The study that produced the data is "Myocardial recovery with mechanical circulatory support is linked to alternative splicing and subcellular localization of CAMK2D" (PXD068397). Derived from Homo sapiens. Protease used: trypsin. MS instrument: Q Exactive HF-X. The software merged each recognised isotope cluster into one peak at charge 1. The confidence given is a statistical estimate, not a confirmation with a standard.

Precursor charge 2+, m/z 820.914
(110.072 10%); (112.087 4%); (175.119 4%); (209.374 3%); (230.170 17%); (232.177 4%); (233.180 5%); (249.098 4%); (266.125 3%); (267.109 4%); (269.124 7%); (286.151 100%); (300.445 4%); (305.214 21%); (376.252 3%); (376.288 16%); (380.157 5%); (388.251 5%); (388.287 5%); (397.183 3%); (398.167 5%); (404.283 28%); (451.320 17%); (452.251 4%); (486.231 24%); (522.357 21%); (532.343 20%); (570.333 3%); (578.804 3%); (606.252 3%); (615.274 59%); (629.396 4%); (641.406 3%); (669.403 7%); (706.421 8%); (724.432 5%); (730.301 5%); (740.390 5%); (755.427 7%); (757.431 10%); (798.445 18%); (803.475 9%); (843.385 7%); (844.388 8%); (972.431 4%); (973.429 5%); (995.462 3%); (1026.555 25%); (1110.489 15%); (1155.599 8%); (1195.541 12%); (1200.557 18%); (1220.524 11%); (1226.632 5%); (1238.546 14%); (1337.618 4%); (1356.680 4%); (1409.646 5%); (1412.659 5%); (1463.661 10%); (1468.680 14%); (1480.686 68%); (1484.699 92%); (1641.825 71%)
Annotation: 175.119 -> y1; 286.151 -> y2; 486.231 -> y4; 615.274 -> y5; 730.301 -> y6; 843.385 -> y7; 972.431 -> y8; 404.283 -> b1; 532.343 -> b2; 669.403 -> b3; 798.445 -> b4; 1026.555 -> b6; 1155.599 -> b7; 1226.632 -> b8; 269.124 -> y2-NH3; 397.183 -> y3-H2O; 398.167 -> y3-NH3; 1220.524 -> y10-NH3; 376.288 -> a1; 641.406 -> a3; 249.098 -> internal HE-H2O; 266.125 -> internal QH; 267.109 -> internal HE; 110.072 -> imm. H; 112.087 -> imm. R-NH3; 305.214 -> whole tag
Likeliest peptide: [+304.2071]-VQHELDEAEE[-18.0106]R (prob. 90%)
PTMs: a TMTpro tag on the N-terminus and dehydration on E10
Molecular formula: C63[13C]7H110N18[15N]2O25
Intensity explained: 45%
Cleavages seen: 10 of 10
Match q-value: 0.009
Precursor neutral mass: 1639.813 Da